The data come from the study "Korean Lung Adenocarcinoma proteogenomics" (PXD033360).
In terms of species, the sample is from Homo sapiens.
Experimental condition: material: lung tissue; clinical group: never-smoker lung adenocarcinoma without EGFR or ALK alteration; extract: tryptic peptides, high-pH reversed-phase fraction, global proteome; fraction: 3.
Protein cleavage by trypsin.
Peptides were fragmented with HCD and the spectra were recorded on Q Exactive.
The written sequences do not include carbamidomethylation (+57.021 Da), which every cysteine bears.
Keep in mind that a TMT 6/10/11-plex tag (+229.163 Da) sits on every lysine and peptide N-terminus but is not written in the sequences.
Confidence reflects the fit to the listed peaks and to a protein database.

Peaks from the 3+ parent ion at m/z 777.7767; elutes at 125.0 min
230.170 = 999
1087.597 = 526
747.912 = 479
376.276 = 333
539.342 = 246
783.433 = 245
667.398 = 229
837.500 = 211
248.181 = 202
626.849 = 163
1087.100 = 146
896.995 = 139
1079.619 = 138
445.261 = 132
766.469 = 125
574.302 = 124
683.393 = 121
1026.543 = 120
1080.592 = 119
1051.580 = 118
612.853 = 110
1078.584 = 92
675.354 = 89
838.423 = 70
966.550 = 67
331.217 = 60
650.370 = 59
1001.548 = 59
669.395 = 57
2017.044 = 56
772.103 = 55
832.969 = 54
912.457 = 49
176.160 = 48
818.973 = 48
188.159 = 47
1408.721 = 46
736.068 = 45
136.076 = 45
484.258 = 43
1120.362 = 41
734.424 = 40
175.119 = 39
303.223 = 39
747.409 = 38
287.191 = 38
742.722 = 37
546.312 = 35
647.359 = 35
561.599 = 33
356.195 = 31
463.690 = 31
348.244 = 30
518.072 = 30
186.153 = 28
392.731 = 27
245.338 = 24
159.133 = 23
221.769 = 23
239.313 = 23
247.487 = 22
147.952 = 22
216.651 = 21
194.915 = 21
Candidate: TNETYGKLEAVQYK
Estimated confidence: 0.99
Lower-ranked matches: none found
Mods: only the fixed ones; Molecular formula: C97[13C]12H174N21[15N]3O31; Precursor error: -0.3 ppm; Bond coverage: 12 of 13; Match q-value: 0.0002; Source protein: Cystatin-A (CSTA, P01040); Location: 31-44; Protein's organism: Homo sapiens; Observed mass: 2330.308 Da; Residues whose order the peaks leave open: G6-K7
Peak annotations: {"immonium Y": 136.076, "tag ion": 230.170, "a1": 303.223, "b1": 331.217, "y1": 376.276, "b2": 445.261, "y2": 539.342, "a3": 546.312, "b3": 574.302, "b7++": 626.849, "a4": 647.359, "y3-NH3": 650.370, "y3": 667.398, "b4": 675.354, "b8++": 683.393, "b9++": 747.912, "y4": 766.469, "p-NH3+++": 772.103, "b10++": 783.433, "b11++": 832.969, "y5": 837.500, "b5": 838.423, "b12++": 896.995, "y6": 966.550, "y7": 1079.619}